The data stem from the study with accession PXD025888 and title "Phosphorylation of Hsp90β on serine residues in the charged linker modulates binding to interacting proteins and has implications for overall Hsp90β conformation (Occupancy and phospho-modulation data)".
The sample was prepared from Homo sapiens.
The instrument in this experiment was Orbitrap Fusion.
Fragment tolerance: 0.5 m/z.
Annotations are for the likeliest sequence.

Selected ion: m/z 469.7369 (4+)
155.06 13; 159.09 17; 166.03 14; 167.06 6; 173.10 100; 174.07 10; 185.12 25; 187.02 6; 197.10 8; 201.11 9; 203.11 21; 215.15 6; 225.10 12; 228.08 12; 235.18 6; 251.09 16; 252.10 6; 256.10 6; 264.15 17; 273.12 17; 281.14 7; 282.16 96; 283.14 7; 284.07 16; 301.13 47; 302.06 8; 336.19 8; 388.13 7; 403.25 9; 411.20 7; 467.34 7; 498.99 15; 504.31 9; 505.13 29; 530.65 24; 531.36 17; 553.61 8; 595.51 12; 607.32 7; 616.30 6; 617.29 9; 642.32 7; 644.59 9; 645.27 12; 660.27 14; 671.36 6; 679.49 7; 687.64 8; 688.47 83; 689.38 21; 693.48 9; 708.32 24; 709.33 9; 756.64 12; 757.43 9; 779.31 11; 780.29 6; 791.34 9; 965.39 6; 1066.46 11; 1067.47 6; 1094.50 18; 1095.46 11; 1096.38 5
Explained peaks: [(185.12, "y1 +R[+10.0083]"), (282.16, "y2 +P"), (411.20, "y3 +E"), (708.32, "y6 +PAE"), (530.65, "y8++ +WR[+10.0083]"), (595.51, "y9++ +E"), (645.27, "y10++ +V"), (688.47, "y11++ +S"), (505.13, "y12+++ +H"), (201.11, "b2 +SL"), (251.09, "b4++ +YH"), (264.15, "y2-H2O"), (679.49, "y11-H2O++"), (173.10, "a2"), (336.19, "a3"), (159.09, "imm. W"), (709.33, "y6 13C")]
Interpretation: SLYHSVEWR[+10.0083]PAEEPR[+10.0083], secure
Formula: C71[13C]12H122N16[15N]8O25; Calculated mass: 1874.9178 Da; Matched intensity: 50%; Protein's organism: Homo sapiens; Neutral mass: 1874.918 Da; Residues the ladder does not order: S1-L2, W8-R9, P10-E12